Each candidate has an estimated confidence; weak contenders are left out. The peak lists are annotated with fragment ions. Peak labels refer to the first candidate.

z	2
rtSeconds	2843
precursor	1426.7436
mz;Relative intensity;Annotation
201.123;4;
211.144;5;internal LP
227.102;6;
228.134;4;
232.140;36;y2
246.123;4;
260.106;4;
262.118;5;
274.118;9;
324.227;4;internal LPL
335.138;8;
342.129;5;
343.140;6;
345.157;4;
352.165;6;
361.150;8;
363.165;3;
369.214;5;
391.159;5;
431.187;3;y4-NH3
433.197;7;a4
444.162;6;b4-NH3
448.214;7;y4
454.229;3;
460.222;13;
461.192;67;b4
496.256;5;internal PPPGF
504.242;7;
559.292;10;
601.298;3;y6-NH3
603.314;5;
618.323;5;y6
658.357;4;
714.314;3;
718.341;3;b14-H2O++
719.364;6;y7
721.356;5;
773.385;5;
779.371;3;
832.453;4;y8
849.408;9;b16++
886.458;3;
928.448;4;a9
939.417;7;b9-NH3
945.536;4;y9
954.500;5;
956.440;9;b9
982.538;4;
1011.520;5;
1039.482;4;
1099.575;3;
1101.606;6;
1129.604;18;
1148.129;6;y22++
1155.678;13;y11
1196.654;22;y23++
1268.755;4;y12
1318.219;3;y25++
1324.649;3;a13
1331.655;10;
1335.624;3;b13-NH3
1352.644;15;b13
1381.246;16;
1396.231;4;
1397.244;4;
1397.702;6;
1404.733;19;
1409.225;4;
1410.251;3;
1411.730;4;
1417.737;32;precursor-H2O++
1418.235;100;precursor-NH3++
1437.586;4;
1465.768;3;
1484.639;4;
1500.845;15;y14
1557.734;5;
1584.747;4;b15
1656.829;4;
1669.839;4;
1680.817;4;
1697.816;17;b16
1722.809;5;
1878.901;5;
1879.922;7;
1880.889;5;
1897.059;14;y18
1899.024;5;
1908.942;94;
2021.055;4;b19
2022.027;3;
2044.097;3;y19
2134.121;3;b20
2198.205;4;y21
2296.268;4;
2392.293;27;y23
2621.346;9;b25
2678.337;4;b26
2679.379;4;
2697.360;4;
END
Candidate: C(cam)GSRPPPGFPGLETMLPLLLTAVSEGR
Confidence: confident, 99%
Runners-up: none
Mods: carbamidomethylation on C1; Formula: C126H206N34O37S2; Theoretical neutral mass: 2851.4725 Da; Precursor mass error: +0.1 ppm; Explained intensity: 54%; Backbone bonds with an ion: 16 of 26; Organism: Homo sapiens; Order taken from the database: C1-G2, S3-R4, P7-G8, P10-E13, T14-M15, P17-L18, A22-V23, S24-E25

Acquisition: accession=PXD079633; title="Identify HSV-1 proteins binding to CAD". The sample was sourced from Homo sapiens. The study asks which herpes simplex virus 1 proteins bind the host enzyme CAD, which HSV-1 activates to drive pyrimidine synthesis and RelA deamidation. HEK293T cells expressing Flag-tagged CAD were infected with HSV-1, and CAD complexes were pulled down with anti-Flag beads (IgG beads as control) for LC-MS/MS identification of interacting proteins. Anti-Flag or IgG agarose pull-down from HSV-1-infected HEK293T expressing Flag-CAD; on-bead DTT/IAA reduction-alkylation, trypsin digestion, C18 desalting; C18 PepMap nanoLC, Q Exactive positive mode, top-14 DDA; Proteome Discoverer SEQUEST with Minora label-free quantification. Sample conditions: strain: HEK293T; material: cell lysate; genotype: overexpression of Flag-tagged CAD; treatment: HSV-1 infection. Protein cleavage by trypsin. Setup: Q Exactive, HCD.